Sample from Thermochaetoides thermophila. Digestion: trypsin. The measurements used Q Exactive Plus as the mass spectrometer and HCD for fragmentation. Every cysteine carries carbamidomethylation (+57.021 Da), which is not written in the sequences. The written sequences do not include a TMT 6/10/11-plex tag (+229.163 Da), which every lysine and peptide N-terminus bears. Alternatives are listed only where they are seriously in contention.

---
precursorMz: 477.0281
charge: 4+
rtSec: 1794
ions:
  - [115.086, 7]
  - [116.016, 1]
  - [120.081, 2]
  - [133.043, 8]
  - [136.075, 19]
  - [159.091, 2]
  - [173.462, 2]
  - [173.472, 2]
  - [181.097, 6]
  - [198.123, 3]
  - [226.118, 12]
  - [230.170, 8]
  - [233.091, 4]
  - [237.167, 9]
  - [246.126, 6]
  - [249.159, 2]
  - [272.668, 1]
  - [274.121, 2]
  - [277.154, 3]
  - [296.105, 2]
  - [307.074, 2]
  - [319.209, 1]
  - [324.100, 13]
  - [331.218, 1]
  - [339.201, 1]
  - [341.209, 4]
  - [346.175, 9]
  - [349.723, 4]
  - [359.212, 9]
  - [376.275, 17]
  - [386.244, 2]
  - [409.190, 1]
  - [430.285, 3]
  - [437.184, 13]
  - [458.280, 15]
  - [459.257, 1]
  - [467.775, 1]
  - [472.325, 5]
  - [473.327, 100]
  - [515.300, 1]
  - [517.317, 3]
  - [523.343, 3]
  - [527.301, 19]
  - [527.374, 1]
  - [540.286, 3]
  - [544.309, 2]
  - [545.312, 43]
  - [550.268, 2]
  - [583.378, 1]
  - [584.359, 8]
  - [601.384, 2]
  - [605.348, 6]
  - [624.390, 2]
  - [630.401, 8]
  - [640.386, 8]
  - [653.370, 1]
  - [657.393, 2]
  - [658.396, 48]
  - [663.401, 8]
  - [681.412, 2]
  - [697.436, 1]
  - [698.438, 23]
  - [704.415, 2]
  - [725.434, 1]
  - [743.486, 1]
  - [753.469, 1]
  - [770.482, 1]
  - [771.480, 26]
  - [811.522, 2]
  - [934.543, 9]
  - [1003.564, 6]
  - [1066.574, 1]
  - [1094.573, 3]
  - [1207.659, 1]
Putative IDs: {"EVSLLYCLPQPK": "high, 99%"}
Molecular formula: C82[13C]8H147N17[15N]2O23S
Monoisotopic mass: 1904.0847 Da
Mass error: -0.7 ppm
Explained intensity: 84%
Bond coverage: 11 of 11
Protein's organism: Chaetomium thermophilum
Observed mass: 1904.083 Da
Assignments: 133.04 [imm(C(cam))]; 136.08 [imm(Y)]; 198.12 [int. PQ-CO]; 226.12 [int. PQ]; 230.17 [intact tag]; 237.17 [y2++]; 246.13 [int. CL-CO]; 249.16 [int. LY-CO]; 274.12 [int. CL]; 277.15 [int. LY]; 296.11 [int. YC-CO]; 324.10 [int. YC]; 331.22 [a1]; 339.20 [int. LPQ]; 341.21 [y4-NH3++]; 349.72 [y4++]; 359.21 [b1]; 376.28 [y1]; 430.29 [a2]; 437.18 [int. LYC]; 458.28 [b2]; 473.33 [y2]; 517.32 [a3]; 527.30 [b3-H2O]; 545.31 [b3]; 550.27 [int. LLYC]; 583.38 [y3-H2O]; 584.36 [y3-NH3]; 601.38 [y3]; 630.40 [a4]; 640.39 [b4-H2O]; 658.40 [b4]; 681.41 [y4-NH3]; 698.44 [y4]; 743.49 [a5]; 753.47 [b5-H2O]; 771.48 [b5]; 811.52 [y5]; 934.54 [b6]; 1066.57 [a7]; 1094.57 [b7]; 1207.66 [b8]